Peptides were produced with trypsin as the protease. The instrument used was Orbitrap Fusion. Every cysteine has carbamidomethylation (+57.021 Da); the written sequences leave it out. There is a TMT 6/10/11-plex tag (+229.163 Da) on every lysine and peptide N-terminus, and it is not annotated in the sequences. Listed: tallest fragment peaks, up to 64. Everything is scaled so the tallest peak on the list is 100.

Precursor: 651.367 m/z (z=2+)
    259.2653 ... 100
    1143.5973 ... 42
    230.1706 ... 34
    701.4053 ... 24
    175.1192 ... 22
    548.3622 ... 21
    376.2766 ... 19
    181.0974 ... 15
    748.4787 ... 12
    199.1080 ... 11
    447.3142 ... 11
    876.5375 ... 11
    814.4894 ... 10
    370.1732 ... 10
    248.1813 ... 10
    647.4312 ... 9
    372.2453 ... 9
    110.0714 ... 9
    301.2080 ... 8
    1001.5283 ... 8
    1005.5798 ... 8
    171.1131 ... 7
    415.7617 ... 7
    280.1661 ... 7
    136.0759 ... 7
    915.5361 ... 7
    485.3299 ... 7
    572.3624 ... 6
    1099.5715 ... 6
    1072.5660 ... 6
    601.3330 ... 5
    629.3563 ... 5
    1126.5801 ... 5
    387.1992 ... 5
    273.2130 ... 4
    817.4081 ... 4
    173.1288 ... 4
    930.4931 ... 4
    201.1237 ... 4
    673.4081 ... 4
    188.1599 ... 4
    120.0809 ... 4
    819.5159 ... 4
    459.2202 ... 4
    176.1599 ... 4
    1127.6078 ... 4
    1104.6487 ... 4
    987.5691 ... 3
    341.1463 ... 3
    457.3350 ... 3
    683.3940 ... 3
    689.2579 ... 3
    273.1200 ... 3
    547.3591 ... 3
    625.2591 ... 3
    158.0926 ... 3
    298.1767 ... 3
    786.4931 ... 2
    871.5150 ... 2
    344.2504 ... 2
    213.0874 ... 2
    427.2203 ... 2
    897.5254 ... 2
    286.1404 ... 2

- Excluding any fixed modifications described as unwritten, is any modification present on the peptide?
  No modifications to list.

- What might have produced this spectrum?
  AALSELTPDR
Match confidence: 0.99

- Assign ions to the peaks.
  158.0926 = y1-NH3 | 175.1192 = y1 | 230.1706 = cleaved tag | 273.1200 = y2-NH3 | 273.2130 = a1 | 301.2080 = b1 | 344.2504 = a2 | 370.1732 = y3-NH3 | 372.2453 = b2 | 387.1992 = y3 | 427.2203 = internal LTPD | 457.3350 = a3 | 485.3299 = b3 | 572.3624 = b4 | 601.3330 = y5 | 673.4081 = a5 | 683.3940 = b5-H2O | 701.4053 = b5 | 786.4931 = a6 | 814.4894 = b6 | 817.4081 = y7 | 897.5254 = b7-H2O | 915.5361 = b7 | 930.4931 = y8 | 1001.5283 = y9 | 1127.6078 = b9

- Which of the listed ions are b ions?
  b1, b2, b3, b4, b5, b6, b7 and b9.

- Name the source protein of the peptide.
  4-deoxy-L-threo-5-hexosulose-uronate ketol-isomerase (kduI, P50843), residues 139 to 148.

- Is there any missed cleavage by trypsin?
  Missed cleavages: none.